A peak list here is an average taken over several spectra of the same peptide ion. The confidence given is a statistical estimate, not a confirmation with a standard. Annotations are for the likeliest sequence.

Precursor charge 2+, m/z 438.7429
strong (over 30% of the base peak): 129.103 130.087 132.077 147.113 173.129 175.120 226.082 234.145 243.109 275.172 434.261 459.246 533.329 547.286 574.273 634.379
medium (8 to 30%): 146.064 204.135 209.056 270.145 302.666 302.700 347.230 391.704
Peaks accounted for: 147.113 [y_1], 234.145 [y_2], 347.230 [y_3], 434.261 [y_4], 533.329 [y_5], 634.379 [y_6], 243.109 [b_2], 129.103 [y_1-H2O], 130.087 [y_1-NH3], 226.082 [b_2-NH3]
Assignment: NQTVSLSK
Reliability: 99%
PTMs: none
Elemental formula: C36H65N11O14
Bond coverage: 6 of 7

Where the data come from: Derived from Escherichia coli. Fragmentation mode: HCD.